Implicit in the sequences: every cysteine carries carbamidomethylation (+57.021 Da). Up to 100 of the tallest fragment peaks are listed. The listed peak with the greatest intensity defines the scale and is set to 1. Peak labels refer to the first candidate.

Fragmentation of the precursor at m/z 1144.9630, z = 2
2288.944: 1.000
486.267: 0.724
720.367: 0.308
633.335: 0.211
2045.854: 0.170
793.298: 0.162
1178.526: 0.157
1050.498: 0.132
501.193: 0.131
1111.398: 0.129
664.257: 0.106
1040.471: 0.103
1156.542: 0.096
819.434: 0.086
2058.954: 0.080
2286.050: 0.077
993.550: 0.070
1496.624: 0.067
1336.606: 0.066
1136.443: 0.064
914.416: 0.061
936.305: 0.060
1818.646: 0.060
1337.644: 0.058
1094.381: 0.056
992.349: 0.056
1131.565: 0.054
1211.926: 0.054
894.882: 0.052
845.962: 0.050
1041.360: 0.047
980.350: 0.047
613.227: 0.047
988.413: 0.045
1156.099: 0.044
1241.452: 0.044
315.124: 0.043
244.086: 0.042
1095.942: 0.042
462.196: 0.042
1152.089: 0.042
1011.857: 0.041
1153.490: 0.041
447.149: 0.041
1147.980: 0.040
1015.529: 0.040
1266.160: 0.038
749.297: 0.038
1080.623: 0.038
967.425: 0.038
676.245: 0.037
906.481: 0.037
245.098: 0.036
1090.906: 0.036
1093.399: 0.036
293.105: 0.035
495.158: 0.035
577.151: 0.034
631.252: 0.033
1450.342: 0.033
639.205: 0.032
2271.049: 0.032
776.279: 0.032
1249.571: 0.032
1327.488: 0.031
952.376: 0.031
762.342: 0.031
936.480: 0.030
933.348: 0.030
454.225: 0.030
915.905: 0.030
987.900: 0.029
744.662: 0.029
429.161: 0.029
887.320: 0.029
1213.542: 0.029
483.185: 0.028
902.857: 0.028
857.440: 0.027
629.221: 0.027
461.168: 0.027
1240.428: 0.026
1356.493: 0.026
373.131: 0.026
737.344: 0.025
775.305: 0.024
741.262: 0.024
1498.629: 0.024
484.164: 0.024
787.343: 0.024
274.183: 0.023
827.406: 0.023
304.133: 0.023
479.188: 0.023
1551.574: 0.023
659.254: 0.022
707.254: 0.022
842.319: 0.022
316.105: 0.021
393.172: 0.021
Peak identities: 274.183 y2 +VR; 486.267 y4 +PD; 633.335 y5 +F; 720.367 y6 +S; 819.434 y7 +V; 1178.526 y10 +EN(deam)D; 1249.571 y11 +A; 1336.606 y12 +S; 1496.624 y13 +C; 894.882 y15²⁺ +YE; 987.900 y17²⁺ +GE; 2045.854 y18 +A; 315.124 b3 +DQA; 501.193 b5 +GE; 664.257 b6 +Y; 793.298 b7 +E; 1111.398 b10 +CSA; 1240.428 b11 +E; 483.185 b5-H2O; 484.164 b5-NH3; 776.279 b7-NH3; 936.305 b8-NH3; 1093.399 b10-H2O; 1094.381 b10-NH3; 1551.574 b14-H2O; 1136.443 precursor-NH3²⁺
Top hit: DQAGEYECSAEN(deam)DVSFPDVR
Certainty: 95%
Not ruled out: none close
Elemental formula: C94H137N25O40S
Theoretical neutral mass: 2287.9175 Da
Bond coverage: 14 of 19
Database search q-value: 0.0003
Protein's organism: Homo sapiens
Neutral mass: 2287.911 Da
Stretches of unproven order: D1-Q2, G4-E5, N12-D13, P17-D18, V19-R20

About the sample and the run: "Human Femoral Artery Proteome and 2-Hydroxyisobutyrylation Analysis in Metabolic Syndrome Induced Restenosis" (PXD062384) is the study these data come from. Source organism: Homo sapiens. Proteins were digested with trypsin. Which instrument? timsTOF Pro. Fragments with a clear isotope pattern were recalculated as singly charged ions.